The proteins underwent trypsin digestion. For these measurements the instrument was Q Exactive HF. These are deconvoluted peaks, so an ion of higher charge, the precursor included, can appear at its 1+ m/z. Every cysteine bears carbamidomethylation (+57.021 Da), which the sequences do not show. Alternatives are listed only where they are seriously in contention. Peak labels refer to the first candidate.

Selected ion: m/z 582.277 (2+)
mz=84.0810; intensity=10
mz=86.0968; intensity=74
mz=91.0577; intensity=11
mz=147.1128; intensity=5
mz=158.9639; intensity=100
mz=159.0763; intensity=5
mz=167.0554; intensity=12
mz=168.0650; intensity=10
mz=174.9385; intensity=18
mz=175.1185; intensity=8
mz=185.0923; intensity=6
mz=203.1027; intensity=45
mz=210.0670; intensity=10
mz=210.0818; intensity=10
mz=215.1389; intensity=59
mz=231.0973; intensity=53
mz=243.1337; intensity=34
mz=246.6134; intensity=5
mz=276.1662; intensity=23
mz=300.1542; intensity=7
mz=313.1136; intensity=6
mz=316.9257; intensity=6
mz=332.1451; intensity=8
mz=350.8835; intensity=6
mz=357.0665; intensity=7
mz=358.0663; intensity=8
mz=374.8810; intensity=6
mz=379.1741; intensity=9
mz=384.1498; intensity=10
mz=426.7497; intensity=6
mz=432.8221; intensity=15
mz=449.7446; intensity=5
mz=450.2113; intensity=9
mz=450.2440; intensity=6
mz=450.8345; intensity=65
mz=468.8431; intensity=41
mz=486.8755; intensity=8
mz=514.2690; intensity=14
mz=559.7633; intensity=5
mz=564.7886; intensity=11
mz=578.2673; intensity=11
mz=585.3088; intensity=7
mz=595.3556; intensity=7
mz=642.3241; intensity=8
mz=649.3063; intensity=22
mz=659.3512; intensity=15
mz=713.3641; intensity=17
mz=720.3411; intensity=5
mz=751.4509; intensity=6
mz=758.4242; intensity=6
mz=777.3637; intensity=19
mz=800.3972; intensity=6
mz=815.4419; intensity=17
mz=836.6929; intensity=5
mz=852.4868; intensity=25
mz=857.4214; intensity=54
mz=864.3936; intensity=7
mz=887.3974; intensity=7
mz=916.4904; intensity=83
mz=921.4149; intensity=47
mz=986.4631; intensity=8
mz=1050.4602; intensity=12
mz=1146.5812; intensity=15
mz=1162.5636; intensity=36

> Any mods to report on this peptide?
Affirmative: oxidation on M11.

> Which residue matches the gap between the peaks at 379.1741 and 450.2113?
Gap of 71.0372 observed, consistent with residue mass 71.0371 for alanine (A).

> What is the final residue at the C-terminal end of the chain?
It is arginine (R).

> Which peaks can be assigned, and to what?
imm(L/I) at 86.0968, y_1 at 175.1185, a_2 at 215.1389, b_2 at 243.1337, b_3 at 300.1542, y_3 at 379.1741, y_4 at 450.2113, y_5-CH4SO at 514.2690, y_5 at 578.2673, y_6-CH4SO at 585.3088, y_6 at 649.3063, y_8-CH4SO at 713.3641, y_7 at 720.3411, y_8 at 777.3637, y_9-CH4SO at 800.3972, y_10-CH4SO at 857.4214, y_9 at 864.3936, y_10 at 921.4149, y_11-CH4SO at 986.4631, y_11 at 1050.4602

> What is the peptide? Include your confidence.
IEGSGAAQAGM[Oxidation]R - near certain

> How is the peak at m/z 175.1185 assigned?
The signal at m/z 175.1185 corresponds to y_1, namely the last residue (R), charge 1+.

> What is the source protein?
Putative peptidase M50 (NCAV_0031, A0A2K5ANL1), residues 232 to 243.

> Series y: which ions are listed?
y1, y3, y4, y5, y6, y7, y8, y9, y10 and y11.